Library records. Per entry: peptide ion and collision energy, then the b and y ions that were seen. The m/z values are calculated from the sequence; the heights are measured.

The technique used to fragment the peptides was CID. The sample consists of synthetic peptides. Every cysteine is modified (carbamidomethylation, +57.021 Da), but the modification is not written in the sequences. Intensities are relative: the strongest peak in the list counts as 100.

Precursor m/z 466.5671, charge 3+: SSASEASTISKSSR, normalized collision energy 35
    175.119 = 14 (y1)
    246.108 = 2 (b3)
    282.659 = 2 (y5++)
    333.140 = 3 (b4)
    339.201 = 1 (y6++)
    349.183 = 4 (y3)
    389.725 = 3 (y7++)
    433.241 = 8 (y8++)
    468.759 = 2 (y9++)
    533.220 = 17 (b6)
    564.310 = 4 (y5)
    576.796 = 55 (y11++)
    612.315 = 100 (y12++)
    655.831 = 11 (y13++)

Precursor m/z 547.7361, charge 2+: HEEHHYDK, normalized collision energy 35
    262.140 = 19 (y2)
    267.109 = 32 (b2)
    335.638 = 11 (b5++)
    350.164 = 2 (y5++)
    396.151 = 12 (b3)
    417.170 = 16 (b6++)
    425.203 = 34 (y3)
    474.683 = 100 (b7++)
    479.207 = 9 (y7++)
    533.210 = 23 (b4)
    562.262 = 20 (y4)
    670.269 = 21 (b5)
    699.321 = 18 (y5)
    828.363 = 33 (y6)
    833.333 = 26 (b6)
    948.359 = 27 (b7)
    957.406 = 13 (y7)

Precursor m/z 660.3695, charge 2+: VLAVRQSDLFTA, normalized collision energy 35
    191.103 = 3 (y2)
    213.160 = 2 (b2)
    284.197 = 2 (b3)
    338.171 = 11 (y3)
    383.265 = 2 (b4)
    451.255 = 2 (y4)
    469.241 = 2 (y8++)
    491.788 = 3 (b9++)
    539.366 = 6 (b5)
    554.293 = 6 (y10++)
    565.322 = 38 (b10++)
    566.282 = 22 (y5)
    610.835 = 8 (y11++)
    615.846 = 100 (b11++)
    653.314 = 2 (y6)
    667.425 = 2 (b6)
    754.457 = 7 (b7)
    781.373 = 8 (y7)
    869.484 = 13 (b8)
    937.474 = 6 (y8)
    982.568 = 44 (b9)
    1036.542 = 3 (y9)
    1107.579 = 8 (y10)
    1129.636 = 61 (b10)

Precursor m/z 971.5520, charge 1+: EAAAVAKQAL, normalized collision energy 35
    343.161 = 2 (b4)
    442.230 = 13 (b5)
    459.293 = 13 (y4)
    513.267 = 23 (b6)
    530.330 = 26 (y5)
    629.398 = 8 (y6)
    641.362 = 16 (b7)
    700.435 = 8 (y7)
    769.420 = 90 (b8)
    771.472 = 7 (y8)
    840.457 = 100 (b9)
    842.509 = 5 (y9)

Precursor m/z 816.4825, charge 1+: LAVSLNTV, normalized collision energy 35
    284.197 = 2 (b3)
    333.177 = 5 (y3)
    371.229 = 11 (b4)
    446.261 = 7 (y4)
    484.313 = 45 (b5)
    533.293 = 24 (y5)
    598.356 = 46 (b6)
    632.361 = 31 (y6)
    699.404 = 100 (b7)
    703.398 = 5 (y7)

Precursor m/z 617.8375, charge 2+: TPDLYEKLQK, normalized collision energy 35
    199.108 = 7 (b2)
    275.171 = 8 (y2)
    314.135 = 37 (b3)
    388.255 = 20 (y3)
    404.732 = 5 (y6++)
    427.219 = 25 (b4)
    461.274 = 22 (y7++)
    480.755 = 1 (b8++)
    516.350 = 35 (y4)
    518.787 = 100 (y8++)
    544.785 = 6 (b9++)
    567.314 = 94 (y9++)
    590.282 = 19 (b5)
    645.393 = 34 (y5)
    719.325 = 23 (b6)
    808.456 = 80 (y6)
    847.420 = 13 (b7)
    921.540 = 36 (y7)
    960.504 = 21 (b8)
    1036.567 = 33 (y8)
    1088.562 = 35 (b9)
    1133.620 = 2 (y9)

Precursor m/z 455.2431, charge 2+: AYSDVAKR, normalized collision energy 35
    175.119 = 11 (y1)
    235.108 = 21 (b2)
    237.163 = 4 (y4++)
    294.677 = 3 (y5++)
    303.214 = 6 (y2)
    322.140 = 6 (b3)
    338.193 = 50 (y6++)
    374.251 = 22 (y3)
    419.725 = 39 (y7++)
    437.167 = 13 (b4)
    473.319 = 24 (y4)
    536.235 = 4 (b5)
    588.346 = 23 (y5)
    607.272 = 2 (b6)
    675.378 = 100 (y6)
    735.367 = 1 (b7)
    838.442 = 1 (y7)

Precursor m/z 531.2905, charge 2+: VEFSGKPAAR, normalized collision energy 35
    175.119 = 3 (y1)
    229.118 = 15 (b2)
    300.185 = 2 (y6++)
    343.701 = 6 (y7++)
    376.187 = 4 (b3)
    408.716 = 3 (b8++)
    414.246 = 43 (y4)
    417.235 = 100 (y8++)
    463.219 = 3 (b4)
    481.756 = 23 (y9++)
    520.240 = 4 (b5)
    542.341 = 5 (y5)
    599.362 = 20 (y6)
    648.335 = 3 (b6)
    686.394 = 24 (y7)
    816.425 = 2 (b8)
    833.463 = 23 (y8)
    887.462 = 2 (b9)

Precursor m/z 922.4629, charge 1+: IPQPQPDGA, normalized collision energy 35
    339.203 = 7 (b3)
    359.156 = 44 (y4)
    436.255 = 1 (b4)
    487.215 = 3 (y5)
    564.314 = 45 (b5)
    584.267 = 100 (y6)
    661.367 = 2 (b6)
    712.326 = 11 (y7)
    776.394 = 45 (b7)
    809.379 = 26 (y8)
    833.415 = 4 (b8)

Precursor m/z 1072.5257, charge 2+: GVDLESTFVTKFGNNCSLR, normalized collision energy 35
    375.235 = 1 (y3)
    385.208 = 3 (b4)
    514.251 = 5 (b5)
    535.266 = 4 (y4)
    548.272 = 1 (y9++)
    589.309 = 2 (b11++)
    598.796 = 2 (y10++)
    601.283 = 4 (b6)
    648.330 = 2 (y11++)
    649.309 = 8 (y5)
    662.843 = 2 (b12++)
    702.330 = 2 (b7)
    721.864 = 3 (y12++)
    748.375 = 2 (b14++)
    763.352 = 10 (y6)
    772.388 = 5 (y13++)
    805.396 = 3 (b15++)
    815.904 = 26 (y14++)
    820.373 = 56 (y7)
    849.399 = 7 (b8)
    880.425 = 6 (y15++)
    928.928 = 10 (b17++)
    936.967 = 49 (y16++)
    948.467 = 9 (b9)
    967.441 = 96 (y8)
    985.470 = 5 (b18++)
    994.481 = 17 (y17++)
    1044.015 = 10 (y18++)
    1049.515 = 16 (b10)
    1095.536 = 39 (y9)
    1177.610 = 3 (b11)
    1196.584 = 100 (y10)
    1295.652 = 44 (y11)
    1324.678 = 19 (b12)
    1381.700 = 4 (b13)
    1442.721 = 27 (y12)
    1495.743 = 4 (b14)
    1543.769 = 12 (y13)
    1630.801 = 12 (y14)
    1759.843 = 4 (y15)
    1769.816 = 2 (b16)
    1969.932 = 4 (b18)
    1987.954 = 2 (y17)

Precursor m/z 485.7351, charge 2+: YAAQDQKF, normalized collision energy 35
    166.086 = 16 (y1)
    235.108 = 50 (b2)
    294.181 = 10 (y2)
    306.145 = 11 (b3)
    333.166 = 1 (y5++)
    368.685 = 9 (y6++)
    403.196 = 15 (b7++)
    404.203 = 9 (y7++)
    422.240 = 25 (y3)
    434.203 = 14 (b4)
    537.267 = 17 (y4)
    549.230 = 27 (b5)
    665.325 = 18 (y5)
    677.289 = 12 (b6)
    736.362 = 100 (y6)
    805.384 = 21 (b7)
    807.400 = 11 (y7)